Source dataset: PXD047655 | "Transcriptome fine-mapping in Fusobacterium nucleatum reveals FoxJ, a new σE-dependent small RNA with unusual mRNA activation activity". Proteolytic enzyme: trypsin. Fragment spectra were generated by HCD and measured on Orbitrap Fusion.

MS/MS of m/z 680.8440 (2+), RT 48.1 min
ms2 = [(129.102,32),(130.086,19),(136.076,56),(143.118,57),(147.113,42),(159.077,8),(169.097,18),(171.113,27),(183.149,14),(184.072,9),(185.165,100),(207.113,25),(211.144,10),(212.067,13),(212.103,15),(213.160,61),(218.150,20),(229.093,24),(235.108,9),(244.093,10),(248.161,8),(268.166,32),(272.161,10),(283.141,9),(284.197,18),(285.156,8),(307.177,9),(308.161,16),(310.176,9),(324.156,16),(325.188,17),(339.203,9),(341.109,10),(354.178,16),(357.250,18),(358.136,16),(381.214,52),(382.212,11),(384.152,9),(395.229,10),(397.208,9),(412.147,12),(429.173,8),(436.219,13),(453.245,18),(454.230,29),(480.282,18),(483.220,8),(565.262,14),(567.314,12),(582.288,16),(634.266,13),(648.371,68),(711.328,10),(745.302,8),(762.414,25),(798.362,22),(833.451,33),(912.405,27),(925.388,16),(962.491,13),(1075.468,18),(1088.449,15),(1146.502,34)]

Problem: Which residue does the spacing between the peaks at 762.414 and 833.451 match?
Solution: The difference is 71.037, which corresponds to alanine (A), residue mass 71.037.

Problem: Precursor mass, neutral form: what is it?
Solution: With 1.00728 as the proton mass, (m/z − 1.00728) × 2 = 1359.673 Da.

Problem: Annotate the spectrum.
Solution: y1 +K at 147.113 | y2 +A at 218.150 | y3 +Y at 381.214 | y4 +V at 480.282 | y6 +PA at 648.371 | y7 +N at 762.414 | y8 +A at 833.451 | y9 +E at 962.491 | b2 +AV at 171.113 | b3 +N at 285.156 | y1-H2O at 129.102 | y1-NH3 at 130.086 | a2 at 143.118 | internal PAV at 268.166 | internal ANP at 283.141 | internal ANPA at 354.178 | internal NNE at 358.136 | internal NNEA at 429.173 | imm Y at 136.076

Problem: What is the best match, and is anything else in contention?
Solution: AVNNEANPAVYAK, probability 99%
Probable co-eluting peptide: LVAYNSEQGSYK, 2+, precursor 679.83. Ions: b2 at 213.160 | b3 at 284.197 | y2 at 310.176 | y3 at 397.208 | y4 at 454.230 | y5 at 582.288 | y6 at 711.328 | y7 at 798.362 | y8 at 912.405 | y9 at 1075.468 | y10 at 1146.502